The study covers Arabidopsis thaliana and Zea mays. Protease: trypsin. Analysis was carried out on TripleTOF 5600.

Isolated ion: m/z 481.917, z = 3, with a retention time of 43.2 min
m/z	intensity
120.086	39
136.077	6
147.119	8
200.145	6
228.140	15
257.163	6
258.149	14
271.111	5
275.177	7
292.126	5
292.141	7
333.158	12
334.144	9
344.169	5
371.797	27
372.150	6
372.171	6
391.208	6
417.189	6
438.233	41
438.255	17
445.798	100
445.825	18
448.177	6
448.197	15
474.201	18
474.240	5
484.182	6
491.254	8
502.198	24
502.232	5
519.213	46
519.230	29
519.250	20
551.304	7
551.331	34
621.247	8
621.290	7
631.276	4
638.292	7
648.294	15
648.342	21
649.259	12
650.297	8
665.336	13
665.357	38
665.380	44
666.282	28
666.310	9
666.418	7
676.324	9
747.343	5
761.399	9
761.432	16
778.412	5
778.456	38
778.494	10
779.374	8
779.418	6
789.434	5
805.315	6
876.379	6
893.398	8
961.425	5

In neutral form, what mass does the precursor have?
Computed: 1442.729 Da. Method: (m/z − 1.00728) × 3.

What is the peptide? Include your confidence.
FGENAFLNIYQK (very strong)

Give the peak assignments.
{"136.077": "imm. Y", "257.163": "y2-H2O", "258.149": "y2-NH3", "275.177": "y2", "333.158": "int. NAF", "334.144": "b3", "372.150": "int. GENA", "438.233": "y3", "448.177": "b4", "502.198": "b5-NH3", "519.213": "b5", "519.250": "int. NIYQ", "551.331": "y4", "638.292": "a6", "648.294": "b6-H2O", "648.342": "y5-NH3", "649.259": "b6-NH3", "665.357": "y5", "666.282": "b6", "761.432": "y6-NH3", "778.456": "y6", "779.374": "b7", "876.379": "b8-NH3", "893.398": "b8"}

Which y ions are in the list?
y2, y3, y4, y5 and y6.

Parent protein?
Protein CASP (CASP, Q9LS42, Arabidopsis thaliana), residues 105 to 116 (not unique: other genes encoding it, 5).

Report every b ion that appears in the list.
b3, b4, b5, b6, b7 and b8.